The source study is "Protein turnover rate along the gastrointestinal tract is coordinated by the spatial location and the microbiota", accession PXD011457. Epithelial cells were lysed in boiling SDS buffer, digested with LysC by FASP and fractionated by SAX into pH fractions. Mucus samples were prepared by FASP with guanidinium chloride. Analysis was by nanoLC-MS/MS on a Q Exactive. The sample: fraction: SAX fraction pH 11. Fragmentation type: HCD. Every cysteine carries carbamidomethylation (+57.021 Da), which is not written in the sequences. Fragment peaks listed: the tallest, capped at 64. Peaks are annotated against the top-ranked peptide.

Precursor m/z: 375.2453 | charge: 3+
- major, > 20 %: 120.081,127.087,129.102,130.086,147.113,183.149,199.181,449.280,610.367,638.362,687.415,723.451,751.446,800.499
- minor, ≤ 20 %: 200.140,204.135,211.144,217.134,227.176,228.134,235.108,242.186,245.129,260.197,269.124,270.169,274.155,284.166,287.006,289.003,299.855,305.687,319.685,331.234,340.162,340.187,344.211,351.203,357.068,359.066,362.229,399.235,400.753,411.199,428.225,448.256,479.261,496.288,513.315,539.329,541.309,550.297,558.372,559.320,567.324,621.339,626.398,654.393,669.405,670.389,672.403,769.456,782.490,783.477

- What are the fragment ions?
  - y(1), 147.113
- y(2), 260.197
- y(3), 331.234
- y(5), 558.372
- y(6), 687.415
- y(6)^2, 344.211
- y(7), 800.499
- y(7)^2, 400.753
- y(8)^2, 449.280
- y(8)^3, 299.855
- b(2), 227.176
- y(1)-H2O, 129.102
- y(1)-NH3, 130.086
- y(2)-H2O, 242.186
- y(6)-H2O, 669.405
- y(6)-NH3, 670.389
- y(7)-H2O, 782.490
- y(7)-NH3, 783.477
- a(2), 199.181
- int(LP-CO), 183.149
- int(LP), 211.144
- int(PIE), 340.187
- int(IER), 399.235
- int(ERAA), 428.225
- int(PIER), 496.288
- int(PIERA), 567.324
- int(PIERAA), 638.362

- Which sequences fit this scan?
  1. LLPIERAALK: confident, 99%